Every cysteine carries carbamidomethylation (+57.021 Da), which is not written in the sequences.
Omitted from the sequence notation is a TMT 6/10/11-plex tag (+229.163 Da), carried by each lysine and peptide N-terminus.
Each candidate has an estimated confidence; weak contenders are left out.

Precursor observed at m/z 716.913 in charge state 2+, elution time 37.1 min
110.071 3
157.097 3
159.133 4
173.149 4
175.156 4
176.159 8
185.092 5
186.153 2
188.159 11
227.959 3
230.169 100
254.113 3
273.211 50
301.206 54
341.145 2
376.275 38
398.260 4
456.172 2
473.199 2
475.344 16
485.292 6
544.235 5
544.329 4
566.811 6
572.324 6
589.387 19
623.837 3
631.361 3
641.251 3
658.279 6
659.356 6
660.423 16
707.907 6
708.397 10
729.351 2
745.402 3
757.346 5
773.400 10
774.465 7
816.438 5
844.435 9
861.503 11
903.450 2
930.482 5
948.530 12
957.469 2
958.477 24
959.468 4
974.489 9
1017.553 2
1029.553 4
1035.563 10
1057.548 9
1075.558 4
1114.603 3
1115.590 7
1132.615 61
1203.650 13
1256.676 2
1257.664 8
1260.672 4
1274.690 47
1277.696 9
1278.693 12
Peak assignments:
376.275: y1
475.344: y2
589.387: y3
660.423: y4
774.465: y5
861.503: y6
948.530: y7
1035.563: y8
1132.615: y9
566.811: y9(2+)
301.206: b1
398.260: b2
485.292: b3
572.324: b4
659.356: b5
773.400: b6
844.435: b7
958.477: b8
1057.548: b9
1017.553: y8-18
1114.603: y9-18
1115.590: y9-17
273.211: a1
544.329: a4
631.361: a5
745.402: a6
816.438: a7
930.482: a8
1029.553: a9
707.907: precursor-18(2+)
708.397: precursor-17(2+)
157.097: internal PS-28
185.092: internal PS
473.199: internal PSSSN
544.235: internal PSSSNA
230.169: whole tag
Assignment: APSSSNANVK
Estimated confidence: firm, 99%
Also possible: none found
Mods: only the fixed ones
Theoretical neutral mass: 1431.8087 Da
Intensity explained: 75%
Bonds covered: 9 of 9
From protein: Tweedlealpha (Twdlalpha, Q8IR08)
Taxon: Drosophila melanogaster
Observed mass: 1431.811 Da
Order not fixed by the main ion series: none

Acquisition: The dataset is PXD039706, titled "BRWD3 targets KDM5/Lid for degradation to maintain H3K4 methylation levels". The analysed material came from Drosophila melanogaster. Proteins were proteolysed with trypsin. These are HCD spectra acquired on Orbitrap Fusion.